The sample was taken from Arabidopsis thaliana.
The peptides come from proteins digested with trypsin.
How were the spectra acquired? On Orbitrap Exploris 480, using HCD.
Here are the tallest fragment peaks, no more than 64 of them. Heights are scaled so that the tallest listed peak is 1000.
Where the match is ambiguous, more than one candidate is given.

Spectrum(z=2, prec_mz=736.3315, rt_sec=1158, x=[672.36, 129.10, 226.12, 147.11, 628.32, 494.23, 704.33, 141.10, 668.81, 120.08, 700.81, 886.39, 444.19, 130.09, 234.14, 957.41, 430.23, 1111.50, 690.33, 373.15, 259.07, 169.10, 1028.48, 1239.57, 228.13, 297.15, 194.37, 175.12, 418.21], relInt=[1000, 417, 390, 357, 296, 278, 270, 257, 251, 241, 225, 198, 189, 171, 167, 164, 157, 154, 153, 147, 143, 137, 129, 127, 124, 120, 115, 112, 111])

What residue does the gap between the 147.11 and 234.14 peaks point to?
Subtraction gives 87.03, which matches the residue mass of serine (S) (87.03).

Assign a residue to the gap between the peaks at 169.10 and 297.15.
It works out to 128.05, which fits glutamine (Q) (residue mass 128.06).

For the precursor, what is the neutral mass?
Multiplying (m/z − 1.00728) by 2 gives a neutral mass of 1470.648 Da.

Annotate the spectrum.
y1-H2O at 129.10; y1 at 147.11; precursor-CH4SO²⁺ at 704.33; a2 at 141.10; y12-CH4SO²⁺ at 668.81; immonium F at 120.08; y12²⁺ at 700.81; y7 at 886.39; b4 at 444.19; y1-NH3 at 130.09; y2 at 234.14; y10-CH4SO at 1111.50; int(PQM[+15.9949]) at 373.15; b2 at 169.10; y9 at 1028.48; y11-CH4SO at 1239.57; b3 at 297.15

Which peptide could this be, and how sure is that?
  APQM[+15.9949]AATM[+15.9949]QEFSK (confidence 0.99)